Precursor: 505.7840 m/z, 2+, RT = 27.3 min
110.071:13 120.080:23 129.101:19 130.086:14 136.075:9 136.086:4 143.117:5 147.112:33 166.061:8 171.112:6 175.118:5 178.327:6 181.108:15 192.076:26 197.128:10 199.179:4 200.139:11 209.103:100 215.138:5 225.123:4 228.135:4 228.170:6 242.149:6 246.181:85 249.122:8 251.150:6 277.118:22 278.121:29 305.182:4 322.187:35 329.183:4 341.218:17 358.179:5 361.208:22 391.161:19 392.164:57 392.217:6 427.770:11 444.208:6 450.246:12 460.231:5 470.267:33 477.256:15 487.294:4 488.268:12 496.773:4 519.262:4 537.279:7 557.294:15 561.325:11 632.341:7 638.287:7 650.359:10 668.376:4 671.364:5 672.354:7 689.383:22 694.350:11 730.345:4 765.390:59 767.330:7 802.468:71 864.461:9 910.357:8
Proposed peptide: AHLQSLN(deam)VK
Certainty: 99%
Calculated monoisotopic mass: 1009.5556 Da
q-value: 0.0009
Neutral mass: 1009.553 Da
Residues whose order the peaks leave open: none
Fragment ions:
- imm H, 110.071
- y1-H2O+, 129.101
- y1-NH3+, 130.086
- y1+, 147.112
- a2+, 181.108
- b2+, 209.103
- y2-H2O+, 228.170
- int LQ, 242.149
- y2+, 246.181
- int HL, 251.150
- b3+, 322.187
- int LQS, 329.183
- y3+, 361.208
- int QSLN(deam), 444.208
- b4+, 450.246
- y8++, 470.267
- b5+, 537.279
- y5+, 561.325
- b6+, 650.359
- y6-NH3+, 672.354
- y6+, 689.383
- b7+, 765.390
- y7+, 802.468
- b8+, 864.461

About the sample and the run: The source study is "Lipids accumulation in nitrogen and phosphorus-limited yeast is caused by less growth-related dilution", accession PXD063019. The study covers Yarrowia lipolytica and Rhodotorula toruloides. Sample conditions: strain: IFO0880; material: cells; method: label-free data-dependent acquisition, Orbitrap Fusion Lumos. Cleaved with trypsin. Fragmentation was carried out by HCD.